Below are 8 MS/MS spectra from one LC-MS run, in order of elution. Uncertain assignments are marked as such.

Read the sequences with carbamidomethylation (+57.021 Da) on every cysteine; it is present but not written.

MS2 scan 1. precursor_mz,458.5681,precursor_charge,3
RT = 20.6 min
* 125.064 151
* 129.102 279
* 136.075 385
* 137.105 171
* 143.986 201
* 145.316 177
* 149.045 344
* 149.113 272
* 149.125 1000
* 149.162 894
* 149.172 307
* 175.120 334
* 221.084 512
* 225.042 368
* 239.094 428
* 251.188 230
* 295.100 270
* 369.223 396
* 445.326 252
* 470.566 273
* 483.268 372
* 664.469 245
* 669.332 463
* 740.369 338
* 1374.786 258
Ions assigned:
175.120: y1
369.223: y3
483.268: y4
669.332: y6
740.369: y7
Proposed sequence: KHAEAPAGENPPR (90%)
Modified residues: none; Precursor error: -1.7 ppm; Explained intensity: 21%; Bond coverage: 5 of 12; From protein: Capping protein-inhibiting regulator of actin dynamics (CRACD, Q6ZU35); Protein positions: 628-640; Organism: Homo sapiens

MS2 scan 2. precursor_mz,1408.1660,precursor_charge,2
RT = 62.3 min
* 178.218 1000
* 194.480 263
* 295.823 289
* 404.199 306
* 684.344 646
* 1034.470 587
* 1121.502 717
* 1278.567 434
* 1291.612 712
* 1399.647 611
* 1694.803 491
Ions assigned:
684.344: b6
1034.470: y10
1121.502: y11
1291.612: y13
1399.647: precursor-NH3++
Proposed sequence: LFATNHPECLQNVAVSSGSGQNDLEK (60%); else other (40%)

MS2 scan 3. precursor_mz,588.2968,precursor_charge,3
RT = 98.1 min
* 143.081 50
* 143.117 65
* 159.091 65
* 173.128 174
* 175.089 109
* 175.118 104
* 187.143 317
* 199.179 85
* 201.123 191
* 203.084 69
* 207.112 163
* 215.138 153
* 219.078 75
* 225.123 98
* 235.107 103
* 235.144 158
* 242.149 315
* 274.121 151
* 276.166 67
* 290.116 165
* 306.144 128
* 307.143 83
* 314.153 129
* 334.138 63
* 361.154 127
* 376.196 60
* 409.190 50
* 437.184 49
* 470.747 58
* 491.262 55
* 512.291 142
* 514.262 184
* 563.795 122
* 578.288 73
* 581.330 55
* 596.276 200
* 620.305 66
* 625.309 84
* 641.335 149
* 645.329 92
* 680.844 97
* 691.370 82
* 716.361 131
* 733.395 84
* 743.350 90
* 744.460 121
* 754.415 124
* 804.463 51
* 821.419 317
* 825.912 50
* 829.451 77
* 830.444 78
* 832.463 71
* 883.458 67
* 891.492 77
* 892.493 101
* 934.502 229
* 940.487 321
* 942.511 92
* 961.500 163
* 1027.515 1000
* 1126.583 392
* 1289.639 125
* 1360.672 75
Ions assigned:
143.081: int AA
173.128: a2
175.089: int MA-CO
175.118: y1
201.123: b2
203.084: int MA
207.112: int AY-CO
219.078: int SM
235.107: int AY
274.121: int MAA
276.166: y2
290.116: int SMA
306.144: int AAY
314.153: b3-H2O
361.154: int SMAA
437.184: int MAAY
470.747: y8++
512.291: y4
514.262: y9++
563.795: y10++
641.335: y5
645.329: y11++
680.844: y12++
716.361: y13++
754.415: y6
883.458: y7
940.487: y8
1027.515: y9
1126.583: y10
1289.639: y11
1360.672: y12
Proposed sequence: ISMAAYVSGELEHVTR (99%)
Modified residues: none; Precursor error: -1.9 ppm; Explained intensity: 57%; Bond coverage: 13 of 15; From protein: ATP-dependent 6-phosphofructokinase, liver type (PFKL, P17858); Protein positions: 756-771; Organism: Homo sapiens

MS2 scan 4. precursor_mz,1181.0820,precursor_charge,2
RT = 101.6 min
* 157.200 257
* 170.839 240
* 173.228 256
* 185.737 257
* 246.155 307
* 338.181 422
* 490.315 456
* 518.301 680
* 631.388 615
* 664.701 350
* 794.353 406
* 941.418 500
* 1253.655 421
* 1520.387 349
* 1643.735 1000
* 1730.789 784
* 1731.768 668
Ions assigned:
338.181: int HIS
490.315: a5
518.301: b5
631.388: b6
794.353: y8
941.418: y9
1643.735: y15
1730.789: y16
Proposed sequence: GPLLHISPAEELYFGSTESGEK (60%); else other (40%)

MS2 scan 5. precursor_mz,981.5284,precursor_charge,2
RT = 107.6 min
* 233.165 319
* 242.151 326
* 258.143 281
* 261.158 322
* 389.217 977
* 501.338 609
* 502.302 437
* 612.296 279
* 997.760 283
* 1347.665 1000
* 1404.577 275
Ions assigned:
233.165: a2
242.151: int IQ
258.143: y2-NH3
261.158: b2
389.217: b3
501.338: y4
502.302: b4
1347.665: y12
Proposed sequence: FIQLLSDQSDQSVLIQK (90%)
Modified residues: none; Precursor error: -2.4 ppm; Explained intensity: 84%; Bond coverage: 5 of 16; From protein: Importin-7 (IPO7, O95373); Protein positions: 185-201; Organism: Homo sapiens

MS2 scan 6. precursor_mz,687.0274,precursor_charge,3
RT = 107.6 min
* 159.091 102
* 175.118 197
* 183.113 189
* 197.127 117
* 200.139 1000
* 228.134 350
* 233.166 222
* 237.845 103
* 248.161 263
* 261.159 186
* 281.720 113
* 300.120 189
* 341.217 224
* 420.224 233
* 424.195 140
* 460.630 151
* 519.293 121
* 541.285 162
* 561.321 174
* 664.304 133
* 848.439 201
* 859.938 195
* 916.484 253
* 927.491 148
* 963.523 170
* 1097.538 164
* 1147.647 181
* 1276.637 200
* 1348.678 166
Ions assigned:
200.139: a2
228.134: b2
248.161: y2
341.217: b3
561.321: y5
848.439: y8
859.938: y15++
916.484: y16++
1348.678: y12
Proposed sequence: NLIEQLEQDKGMVIAETK (90%)
Modified residues: none; Precursor error: -3.1 ppm; Explained intensity: 47%; Bond coverage: 6 of 17; From protein: Golgin subfamily A member 4 (GOLGA4, Q13439); Protein positions: 353-370; Organism: Homo sapiens

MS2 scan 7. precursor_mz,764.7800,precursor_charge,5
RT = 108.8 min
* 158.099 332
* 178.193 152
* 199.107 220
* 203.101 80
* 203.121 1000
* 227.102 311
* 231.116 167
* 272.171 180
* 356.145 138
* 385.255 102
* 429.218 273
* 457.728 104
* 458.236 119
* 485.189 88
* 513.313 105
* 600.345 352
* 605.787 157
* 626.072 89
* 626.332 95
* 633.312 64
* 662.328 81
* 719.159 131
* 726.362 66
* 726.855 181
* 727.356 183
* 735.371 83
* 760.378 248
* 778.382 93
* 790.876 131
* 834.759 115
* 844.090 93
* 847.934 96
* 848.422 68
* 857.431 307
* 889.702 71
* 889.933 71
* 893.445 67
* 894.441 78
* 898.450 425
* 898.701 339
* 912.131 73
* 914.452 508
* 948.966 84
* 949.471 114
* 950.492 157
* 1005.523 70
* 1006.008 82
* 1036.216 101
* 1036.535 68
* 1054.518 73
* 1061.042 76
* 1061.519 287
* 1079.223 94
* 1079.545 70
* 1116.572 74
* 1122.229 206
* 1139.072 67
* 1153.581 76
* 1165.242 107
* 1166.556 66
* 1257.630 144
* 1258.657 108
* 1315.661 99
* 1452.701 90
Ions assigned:
199.107: int PE-CO
203.101: int TT
203.121: a2
227.102: int PE
231.116: b2
272.171: y2
356.145: int PEE
385.255: y3
429.218: y7++
457.728: y8++
485.189: int PEEE
513.313: y4
600.345: y5
726.362: y13++
760.378: y6
847.934: y15++
857.431: y7
889.933: y16-NH3++
898.450: y16++
914.452: y8
948.966: y17++
949.471: y17++ M+1
1005.523: y18++
1054.518: b18-H2O++
1061.519: y9
1257.630: y11
Proposed sequence: MVPEEEQELRAQLEQLTTKDHGPVFGPCSQLPR (90%)
Modified residues: only the fixed ones; Precursor error: -2.2 ppm; Explained intensity: 56%; Bond coverage: 15 of 32; From protein: Retinaldehyde-binding protein 1 (RLBP1, P12271); Protein positions: 10-42; Organism: Homo sapiens

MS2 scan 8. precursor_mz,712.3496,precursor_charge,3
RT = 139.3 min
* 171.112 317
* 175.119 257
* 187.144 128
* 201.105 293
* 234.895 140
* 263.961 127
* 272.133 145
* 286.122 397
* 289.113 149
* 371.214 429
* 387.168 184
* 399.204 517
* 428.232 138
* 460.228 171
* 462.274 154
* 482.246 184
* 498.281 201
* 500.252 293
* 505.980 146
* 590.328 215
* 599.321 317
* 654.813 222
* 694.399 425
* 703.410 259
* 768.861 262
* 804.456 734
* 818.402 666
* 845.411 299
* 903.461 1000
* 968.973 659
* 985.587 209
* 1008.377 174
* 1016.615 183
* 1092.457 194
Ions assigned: none made
Proposed sequence: none found

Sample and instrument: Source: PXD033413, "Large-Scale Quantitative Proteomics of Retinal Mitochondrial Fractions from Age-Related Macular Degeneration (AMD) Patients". Biological source: Homo sapiens. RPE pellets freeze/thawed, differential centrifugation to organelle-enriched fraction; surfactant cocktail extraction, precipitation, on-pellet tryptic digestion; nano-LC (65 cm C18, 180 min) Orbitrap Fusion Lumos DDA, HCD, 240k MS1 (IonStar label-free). The sample: material: retinal pigment epithelium, organelle-enriched fraction; clinical group: no AMD (Minnesota Grading System stage 1). The digesting enzyme was trypsin. Which instrument? Orbitrap Fusion Lumos.